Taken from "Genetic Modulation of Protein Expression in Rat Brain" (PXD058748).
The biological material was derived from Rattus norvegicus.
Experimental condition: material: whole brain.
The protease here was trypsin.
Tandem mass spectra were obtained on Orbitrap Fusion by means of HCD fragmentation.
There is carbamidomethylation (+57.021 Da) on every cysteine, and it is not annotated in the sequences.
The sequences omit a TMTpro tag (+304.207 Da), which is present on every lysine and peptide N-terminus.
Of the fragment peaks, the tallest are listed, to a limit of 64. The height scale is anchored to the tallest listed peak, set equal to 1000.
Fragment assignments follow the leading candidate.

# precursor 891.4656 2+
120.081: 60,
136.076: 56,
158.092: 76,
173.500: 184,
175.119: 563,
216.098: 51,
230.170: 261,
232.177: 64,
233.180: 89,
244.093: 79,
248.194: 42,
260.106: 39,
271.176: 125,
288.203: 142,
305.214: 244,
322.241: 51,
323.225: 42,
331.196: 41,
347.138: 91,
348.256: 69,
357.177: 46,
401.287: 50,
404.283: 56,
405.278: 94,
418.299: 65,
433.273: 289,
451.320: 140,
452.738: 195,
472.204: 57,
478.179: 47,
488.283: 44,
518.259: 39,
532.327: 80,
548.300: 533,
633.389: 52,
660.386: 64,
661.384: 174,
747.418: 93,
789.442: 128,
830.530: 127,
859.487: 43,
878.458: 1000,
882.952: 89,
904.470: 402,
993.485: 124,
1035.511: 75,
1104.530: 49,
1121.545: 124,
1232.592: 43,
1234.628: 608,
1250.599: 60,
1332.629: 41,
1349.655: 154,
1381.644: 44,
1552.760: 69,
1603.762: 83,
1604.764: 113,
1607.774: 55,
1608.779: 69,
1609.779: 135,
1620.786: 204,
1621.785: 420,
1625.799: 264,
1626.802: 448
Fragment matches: 175.12 -> y1 +R, 288.20 -> y2 +L, 401.29 -> y3 +I, 532.33 -> y4 +M, 660.39 -> y5 +Q, 747.42 -> y6 +S, 878.46 -> y7 +M, 993.49 -> y8 +D, 1121.55 -> y9 +Q, 1234.63 -> y10 +L, 1349.66 -> y11 +D, 433.27 -> b1 +Q, 548.30 -> b2 +D, 661.38 -> b3 +L, 789.44 -> b4 +Q, 904.47 -> b5 +D, 1035.51 -> b6 +M, 1250.60 -> b8 +SQ, 1381.64 -> b9 +M, 158.09 -> y1-NH3, 271.18 -> y2-NH3, 1332.63 -> y11-NH3, 1104.53 -> b7-H2O, 1232.59 -> b8-H2O, 405.28 -> a1, 633.39 -> a3, 882.95 -> precursor-NH3++, 216.10 -> internal SQ, 244.09 -> internal QD, 260.11 -> internal QM, 347.14 -> internal MSQ, 357.18 -> internal DLQ, 472.20 -> internal DLQD, 478.18 -> internal MSQM, 305.21 -> intact tag
Top candidate: QDLQDMSQMILR, 99%
Modifications: only the fixed ones
Chemical formula: C68[13C]7H129N19[15N]2O24S2
Theoretical neutral mass: 1780.9136 Da
Precursor error: +1.7 ppm
Cleavages seen: 11 of 11
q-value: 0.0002